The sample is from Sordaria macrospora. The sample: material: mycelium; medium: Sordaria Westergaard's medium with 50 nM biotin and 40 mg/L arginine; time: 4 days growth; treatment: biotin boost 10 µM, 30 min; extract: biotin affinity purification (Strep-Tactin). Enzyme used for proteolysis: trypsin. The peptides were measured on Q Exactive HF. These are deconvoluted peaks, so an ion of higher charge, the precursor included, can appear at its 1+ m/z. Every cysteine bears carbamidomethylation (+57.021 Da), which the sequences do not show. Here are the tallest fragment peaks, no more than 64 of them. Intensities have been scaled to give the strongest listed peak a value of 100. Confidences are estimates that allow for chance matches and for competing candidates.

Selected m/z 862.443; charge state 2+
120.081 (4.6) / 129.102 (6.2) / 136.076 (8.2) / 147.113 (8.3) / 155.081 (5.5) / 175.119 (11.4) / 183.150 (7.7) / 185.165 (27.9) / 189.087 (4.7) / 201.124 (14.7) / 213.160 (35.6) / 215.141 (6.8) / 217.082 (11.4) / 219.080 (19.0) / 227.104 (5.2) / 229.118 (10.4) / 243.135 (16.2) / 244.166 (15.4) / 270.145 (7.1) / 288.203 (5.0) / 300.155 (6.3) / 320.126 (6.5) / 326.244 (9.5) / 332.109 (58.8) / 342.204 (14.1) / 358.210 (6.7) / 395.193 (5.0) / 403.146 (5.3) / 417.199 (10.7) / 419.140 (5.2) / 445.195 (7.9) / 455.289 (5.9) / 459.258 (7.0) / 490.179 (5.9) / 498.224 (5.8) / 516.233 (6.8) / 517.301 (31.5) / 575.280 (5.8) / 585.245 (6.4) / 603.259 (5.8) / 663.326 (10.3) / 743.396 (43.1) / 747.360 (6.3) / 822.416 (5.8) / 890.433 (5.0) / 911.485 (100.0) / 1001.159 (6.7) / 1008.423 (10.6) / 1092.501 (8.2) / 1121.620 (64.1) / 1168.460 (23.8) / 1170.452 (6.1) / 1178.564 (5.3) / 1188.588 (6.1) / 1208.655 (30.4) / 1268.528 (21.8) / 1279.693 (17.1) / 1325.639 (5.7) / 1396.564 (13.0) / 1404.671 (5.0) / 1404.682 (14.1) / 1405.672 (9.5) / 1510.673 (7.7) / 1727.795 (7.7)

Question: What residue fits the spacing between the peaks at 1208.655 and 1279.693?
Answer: Measured gap 71.038 versus residue mass 71.037: a match to alanine (A).

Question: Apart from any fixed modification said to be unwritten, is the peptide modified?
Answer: No, nothing to report.

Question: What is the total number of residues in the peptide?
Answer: 17 residues.

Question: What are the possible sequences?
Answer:
* SEDIASPIPAPEPTATK [99%]

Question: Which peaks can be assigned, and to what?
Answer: y(1) +K at 147.113; y(5) at 517.301; y(7) +PE at 743.396; y(9) +PA at 911.485; y(11) +PI at 1121.620; y(12) +S at 1208.655; y(13) +A at 1279.693; b(2) +SE at 217.082; b(3) +D at 332.109; b(4) +I at 445.195; b(5) +A at 516.233; b(6) +S at 603.259; b(14) at 1405.672; y(1)-H2O at 129.102; b(5)-H2O at 498.224; b(6)-H2O at 585.245; a(2) at 189.087; a(4) at 417.199; internal DI-CO at 201.124; internal PE at 227.104; internal DI at 229.118; internal PTA at 270.145; internal DIA at 300.155; internal PAPE at 395.193